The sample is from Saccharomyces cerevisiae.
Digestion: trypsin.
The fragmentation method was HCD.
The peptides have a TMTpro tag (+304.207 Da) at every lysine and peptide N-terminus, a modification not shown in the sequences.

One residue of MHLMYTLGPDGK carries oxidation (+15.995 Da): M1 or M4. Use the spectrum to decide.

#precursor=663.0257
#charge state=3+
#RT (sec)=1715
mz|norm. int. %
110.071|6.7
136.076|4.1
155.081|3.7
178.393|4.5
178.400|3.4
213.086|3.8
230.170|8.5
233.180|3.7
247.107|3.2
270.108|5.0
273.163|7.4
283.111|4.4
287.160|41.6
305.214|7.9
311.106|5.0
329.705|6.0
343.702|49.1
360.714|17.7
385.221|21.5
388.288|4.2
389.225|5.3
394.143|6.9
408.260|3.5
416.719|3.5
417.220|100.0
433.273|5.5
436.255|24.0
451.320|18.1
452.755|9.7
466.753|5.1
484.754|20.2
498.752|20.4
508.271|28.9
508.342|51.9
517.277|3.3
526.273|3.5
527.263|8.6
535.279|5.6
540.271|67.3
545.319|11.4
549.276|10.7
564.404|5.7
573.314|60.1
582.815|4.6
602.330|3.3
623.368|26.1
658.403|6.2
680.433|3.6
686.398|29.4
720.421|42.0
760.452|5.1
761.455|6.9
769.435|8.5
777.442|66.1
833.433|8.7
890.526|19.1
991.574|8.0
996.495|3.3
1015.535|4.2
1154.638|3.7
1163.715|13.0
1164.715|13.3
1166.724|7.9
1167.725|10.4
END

The site is M4, and the peptide is written MHLM[Oxidation]YTLGPDGK. A fit to b2^2 at 287.160, b3^2 at 343.702 and b2 at 573.314 is obtained with M4 and not with M1.

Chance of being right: 0.99
Explained peaks: b4^2 (417.22), b6-H2O^2 (540.27), y5 (777.44), b2 (573.31), y2 (508.34), b3^2 (343.70), y4 (720.42), b2^2 (287.16), b3 (686.40), y3 (623.37), b1 (436.26), b5^2 (498.75), y6 (890.53), y1 (451.32), y4^2 (360.71), a2 (545.32), b6^2 (549.28), b4 (833.43), b4-CH4SO (769.44), y7 (991.57), tag ion (305.21), immonium H (110.07), a3 (658.40), y5^2 (389.23), GPD internal (270.11), M[Oxidation]Y internal (311.11), M[Oxidation]Y-CO internal (283.11), immonium Y (136.08), PD internal (213.09), y8 (1154.64), GP internal (155.08), a1 (408.26), b5 (996.50)